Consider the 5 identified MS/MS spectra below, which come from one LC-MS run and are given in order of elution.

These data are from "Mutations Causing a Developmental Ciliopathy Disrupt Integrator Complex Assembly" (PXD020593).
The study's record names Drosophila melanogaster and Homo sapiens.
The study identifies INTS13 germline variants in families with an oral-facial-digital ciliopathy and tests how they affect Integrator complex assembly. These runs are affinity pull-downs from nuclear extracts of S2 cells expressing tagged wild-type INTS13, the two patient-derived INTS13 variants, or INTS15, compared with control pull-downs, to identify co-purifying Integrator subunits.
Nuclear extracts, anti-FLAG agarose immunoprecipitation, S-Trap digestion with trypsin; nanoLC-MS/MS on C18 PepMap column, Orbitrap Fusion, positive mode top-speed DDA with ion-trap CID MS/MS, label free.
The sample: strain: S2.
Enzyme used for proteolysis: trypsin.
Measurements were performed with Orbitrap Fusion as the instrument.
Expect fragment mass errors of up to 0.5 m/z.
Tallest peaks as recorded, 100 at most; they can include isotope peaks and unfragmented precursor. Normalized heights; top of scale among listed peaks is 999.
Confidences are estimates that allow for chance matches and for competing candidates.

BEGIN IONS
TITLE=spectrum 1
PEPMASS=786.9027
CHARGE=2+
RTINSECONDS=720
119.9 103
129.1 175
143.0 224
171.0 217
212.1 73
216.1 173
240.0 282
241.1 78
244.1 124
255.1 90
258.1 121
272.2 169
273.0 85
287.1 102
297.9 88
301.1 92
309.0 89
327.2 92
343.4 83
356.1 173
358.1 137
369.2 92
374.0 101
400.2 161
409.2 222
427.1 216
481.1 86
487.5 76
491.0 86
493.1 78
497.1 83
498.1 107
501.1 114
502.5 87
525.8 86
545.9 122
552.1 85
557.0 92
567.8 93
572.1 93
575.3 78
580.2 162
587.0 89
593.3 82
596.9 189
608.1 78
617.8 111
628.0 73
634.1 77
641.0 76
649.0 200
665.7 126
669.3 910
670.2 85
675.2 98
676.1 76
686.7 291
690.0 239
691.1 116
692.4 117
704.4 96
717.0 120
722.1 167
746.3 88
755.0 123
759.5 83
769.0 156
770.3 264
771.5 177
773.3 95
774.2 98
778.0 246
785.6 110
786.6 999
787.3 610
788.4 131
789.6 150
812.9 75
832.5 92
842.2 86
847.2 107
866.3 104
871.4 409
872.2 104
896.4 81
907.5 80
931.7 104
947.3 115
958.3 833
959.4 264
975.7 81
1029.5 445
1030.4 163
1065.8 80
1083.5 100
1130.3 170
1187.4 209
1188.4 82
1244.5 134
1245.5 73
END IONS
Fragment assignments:
143.0: a2
171.0: b2
255.1: y2-17
272.2: y2
309.0: b4-18
327.2: b4
356.1: a5
400.2: y4
481.1: b6-17
498.1: b6
669.3: b8
670.2: b8+i
778.0: prec-18(2+)
Possible identities:
* VAVGGNGNRYQGGAPR: near certain, 99%

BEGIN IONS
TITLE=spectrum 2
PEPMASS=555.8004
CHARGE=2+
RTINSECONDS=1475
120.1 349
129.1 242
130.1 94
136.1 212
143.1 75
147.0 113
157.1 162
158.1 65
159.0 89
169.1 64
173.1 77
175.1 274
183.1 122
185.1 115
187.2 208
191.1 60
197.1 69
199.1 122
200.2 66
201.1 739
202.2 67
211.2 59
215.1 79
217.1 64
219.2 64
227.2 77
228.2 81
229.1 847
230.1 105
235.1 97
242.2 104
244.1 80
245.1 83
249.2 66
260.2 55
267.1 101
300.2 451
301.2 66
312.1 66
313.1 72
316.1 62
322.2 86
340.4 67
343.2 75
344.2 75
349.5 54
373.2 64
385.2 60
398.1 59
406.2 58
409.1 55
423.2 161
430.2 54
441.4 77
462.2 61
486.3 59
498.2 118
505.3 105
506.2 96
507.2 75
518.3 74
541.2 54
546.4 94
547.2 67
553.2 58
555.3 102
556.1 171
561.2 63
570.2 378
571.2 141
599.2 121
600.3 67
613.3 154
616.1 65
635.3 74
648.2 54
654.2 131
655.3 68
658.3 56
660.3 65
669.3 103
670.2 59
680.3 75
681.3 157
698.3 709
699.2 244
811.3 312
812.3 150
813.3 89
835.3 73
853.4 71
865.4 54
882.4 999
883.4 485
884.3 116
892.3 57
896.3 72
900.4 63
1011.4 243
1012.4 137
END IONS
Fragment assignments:
120.1: Imm-F
157.1: y1-18
175.1: y1
201.1: a2
229.1: b2
300.2: b3
322.2: y2
385.2: a4
423.2: y3
541.2: b5
553.2: y4-17
570.2: y4
571.2: y4+i
660.3: a6
680.3: y5-18
698.3: y5
699.2: y5+i
811.3: y6
812.3: y6+i
865.4: y7-17
882.4: y7
883.4: y7+i
1011.4: y8
1012.4: y8+i
Possible identities:
* VEAIQFTFR: near certain, 99%

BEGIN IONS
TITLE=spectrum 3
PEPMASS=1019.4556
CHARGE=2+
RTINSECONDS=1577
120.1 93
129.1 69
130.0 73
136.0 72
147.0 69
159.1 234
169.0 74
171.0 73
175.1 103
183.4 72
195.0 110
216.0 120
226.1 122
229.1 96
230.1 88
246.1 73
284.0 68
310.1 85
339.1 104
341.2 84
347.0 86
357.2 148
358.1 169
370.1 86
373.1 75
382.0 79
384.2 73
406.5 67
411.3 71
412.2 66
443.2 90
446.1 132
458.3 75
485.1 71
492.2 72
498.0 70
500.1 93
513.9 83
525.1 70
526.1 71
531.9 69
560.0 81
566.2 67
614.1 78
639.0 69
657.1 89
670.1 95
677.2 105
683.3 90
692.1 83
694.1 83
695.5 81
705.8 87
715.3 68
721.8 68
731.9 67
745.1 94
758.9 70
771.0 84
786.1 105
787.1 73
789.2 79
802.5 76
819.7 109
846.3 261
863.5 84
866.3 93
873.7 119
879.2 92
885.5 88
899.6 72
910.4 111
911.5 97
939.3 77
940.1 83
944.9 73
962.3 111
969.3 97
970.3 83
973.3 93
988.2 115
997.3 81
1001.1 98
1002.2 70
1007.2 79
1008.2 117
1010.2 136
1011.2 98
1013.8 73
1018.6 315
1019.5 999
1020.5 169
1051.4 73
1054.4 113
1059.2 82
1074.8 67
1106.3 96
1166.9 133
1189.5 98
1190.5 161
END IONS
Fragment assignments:
159.1: Imm-W
175.1: y1
246.1: y2
347.0: b3
446.1: y4
973.3: y8
1010.2: prec-18(2+)
1189.5: y10
Possible identities:
* GC[Carbamidomethyl]EM[Oxidation]NIQSEDLWLEAAR: very likely, 90%

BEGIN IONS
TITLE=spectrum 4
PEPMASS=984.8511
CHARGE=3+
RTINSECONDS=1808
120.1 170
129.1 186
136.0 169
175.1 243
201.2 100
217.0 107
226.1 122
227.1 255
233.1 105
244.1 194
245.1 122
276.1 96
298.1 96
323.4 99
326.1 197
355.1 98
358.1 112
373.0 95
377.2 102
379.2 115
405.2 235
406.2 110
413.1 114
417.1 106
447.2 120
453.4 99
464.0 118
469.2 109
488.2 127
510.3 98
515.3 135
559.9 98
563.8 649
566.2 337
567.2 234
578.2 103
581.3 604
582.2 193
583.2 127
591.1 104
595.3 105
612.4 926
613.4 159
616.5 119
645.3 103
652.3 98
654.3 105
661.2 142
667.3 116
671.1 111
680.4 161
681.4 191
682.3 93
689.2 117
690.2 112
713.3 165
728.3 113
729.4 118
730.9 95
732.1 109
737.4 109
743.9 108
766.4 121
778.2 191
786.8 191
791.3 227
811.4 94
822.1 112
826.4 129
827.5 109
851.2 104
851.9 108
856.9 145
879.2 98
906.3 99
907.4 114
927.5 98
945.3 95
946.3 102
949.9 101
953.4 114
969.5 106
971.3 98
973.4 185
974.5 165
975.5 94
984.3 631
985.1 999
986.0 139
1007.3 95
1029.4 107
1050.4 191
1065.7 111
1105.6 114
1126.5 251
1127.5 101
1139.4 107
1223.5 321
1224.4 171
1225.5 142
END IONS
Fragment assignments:
120.1: Imm-F
175.1: y1
276.1: b2
355.1: b3-18
373.0: b3
559.9: b10(2+)
563.8: y11(2+)
612.4: y12(2+)
680.4: b6
689.2: y6
737.4: b13(2+)
1029.4: y10
1126.5: y11
1127.5: y11+i
1223.5: y12
1224.4: y12+i
Possible identities:
* KFPPPIPPMLQNLQQPPPAGDDLNTAR: very likely, 90%

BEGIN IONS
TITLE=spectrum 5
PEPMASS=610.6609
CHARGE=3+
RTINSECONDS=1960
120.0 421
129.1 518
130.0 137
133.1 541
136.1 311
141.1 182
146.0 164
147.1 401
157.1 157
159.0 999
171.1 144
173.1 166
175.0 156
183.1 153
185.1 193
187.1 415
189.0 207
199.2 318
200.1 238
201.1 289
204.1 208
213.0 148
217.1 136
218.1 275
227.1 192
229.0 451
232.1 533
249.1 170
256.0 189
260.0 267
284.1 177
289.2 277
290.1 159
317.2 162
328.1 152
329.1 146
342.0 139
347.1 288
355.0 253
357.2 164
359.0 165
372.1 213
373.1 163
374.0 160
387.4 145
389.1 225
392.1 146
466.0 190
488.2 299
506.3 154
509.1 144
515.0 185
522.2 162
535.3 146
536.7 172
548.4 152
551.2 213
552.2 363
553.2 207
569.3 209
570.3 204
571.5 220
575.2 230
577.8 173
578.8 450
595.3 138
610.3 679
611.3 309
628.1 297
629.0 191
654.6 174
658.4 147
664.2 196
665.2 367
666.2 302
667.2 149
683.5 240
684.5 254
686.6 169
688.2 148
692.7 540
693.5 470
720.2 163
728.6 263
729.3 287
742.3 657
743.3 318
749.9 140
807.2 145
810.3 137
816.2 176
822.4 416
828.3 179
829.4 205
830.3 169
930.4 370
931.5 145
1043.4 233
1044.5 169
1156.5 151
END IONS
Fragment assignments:
129.1: y1-18
147.1: y1
159.0: a2
187.1: b2
201.1: y2-17
218.1: y2
317.2: y3
347.1: b3
466.0: y8(2+)
522.2: y9(2+)
575.2: y5 or b5
578.8: y10(2+)
688.2: y6
692.7: b12(2+) or y12(2+)
742.3: y13(2+)
822.4: y14(2+)
930.4: y8
931.5: y8+i
1043.4: y9
1044.5: y9+i
1156.5: y10
Possible identities:
* DAC[Carbamidomethyl]VEVLLNKIEEVAK: near certain, 99%